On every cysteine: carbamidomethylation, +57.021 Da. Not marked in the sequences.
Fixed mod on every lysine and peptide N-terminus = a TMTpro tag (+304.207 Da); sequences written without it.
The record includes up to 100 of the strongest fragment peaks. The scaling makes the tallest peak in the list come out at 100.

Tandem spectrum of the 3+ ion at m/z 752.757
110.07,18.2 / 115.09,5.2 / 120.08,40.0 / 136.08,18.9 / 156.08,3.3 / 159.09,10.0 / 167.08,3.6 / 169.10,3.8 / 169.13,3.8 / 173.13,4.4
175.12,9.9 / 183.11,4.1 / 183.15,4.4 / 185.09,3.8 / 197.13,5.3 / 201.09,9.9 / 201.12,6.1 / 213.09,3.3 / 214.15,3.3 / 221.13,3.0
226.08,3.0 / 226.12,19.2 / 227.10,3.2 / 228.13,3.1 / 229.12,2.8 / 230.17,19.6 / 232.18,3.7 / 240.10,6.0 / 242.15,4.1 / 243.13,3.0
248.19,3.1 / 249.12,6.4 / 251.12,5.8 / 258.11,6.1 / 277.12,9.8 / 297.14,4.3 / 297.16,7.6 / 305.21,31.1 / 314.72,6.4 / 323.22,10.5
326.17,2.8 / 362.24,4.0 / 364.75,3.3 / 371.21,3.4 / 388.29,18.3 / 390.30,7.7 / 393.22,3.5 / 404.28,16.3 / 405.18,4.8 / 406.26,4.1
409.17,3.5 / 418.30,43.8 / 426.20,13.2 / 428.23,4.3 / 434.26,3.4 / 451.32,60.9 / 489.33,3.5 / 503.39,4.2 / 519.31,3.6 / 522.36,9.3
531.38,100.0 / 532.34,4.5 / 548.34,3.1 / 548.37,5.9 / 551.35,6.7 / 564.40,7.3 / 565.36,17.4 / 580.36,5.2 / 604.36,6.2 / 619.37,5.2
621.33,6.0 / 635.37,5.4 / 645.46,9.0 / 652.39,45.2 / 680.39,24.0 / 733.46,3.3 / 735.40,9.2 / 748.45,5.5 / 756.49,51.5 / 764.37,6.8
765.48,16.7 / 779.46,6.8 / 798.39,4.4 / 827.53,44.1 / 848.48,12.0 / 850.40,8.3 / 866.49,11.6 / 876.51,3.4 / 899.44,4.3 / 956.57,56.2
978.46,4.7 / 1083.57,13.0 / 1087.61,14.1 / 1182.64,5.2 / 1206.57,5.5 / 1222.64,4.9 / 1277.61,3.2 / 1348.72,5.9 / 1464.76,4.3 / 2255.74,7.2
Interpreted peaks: 120.08 = imm F, 173.13 = internal LS-CO, 183.11 = internal LS-H2O, 201.09 = internal AE, 201.12 = internal LS, 214.15 = internal QL-CO, 226.12 = internal PQ, 240.10 = internal EQ-H2O, 242.15 = internal QL, 249.12 = internal FE-CO, 258.11 = internal EQ, 277.12 = internal FE, 297.16 = internal PQA, 305.21 = cleaved tag, 390.30 = a1, 405.18 = internal FEQ, 418.30 = b1, 426.20 = internal PQAE, 451.32 = y1, 503.39 = a2, 531.38 = b2, 548.34 = y2-NH3, 565.36 = y2, 635.37 = y3-NH3, 652.39 = y3, 748.45 = y4-NH3, 756.49 = b4, 765.48 = y4, 827.53 = b5, 876.51 = y5-NH3, 956.57 = b6, 1087.61 = b7
ID: LLPQAEMFEQLSNK (prob. 99%)
Molecular formula: C89[13C]14H168N20[15N]4O29S
Theoretical neutral mass: 2255.2481 Da
Explained intensity: 59%
From protein: Microtubule-actin cross-linking factor 1, isoforms 1/2/3/4 (Macf1, Q9QXZ0)
Location: 4181-4194
Taxon: Mus musculus

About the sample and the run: Source organism: Mus musculus. Recorded for this sample: material: chondrocytes; extract: total protein (unenriched); fraction: 02. Digestion: trypsin. Instrument | Orbitrap Fusion Lumos.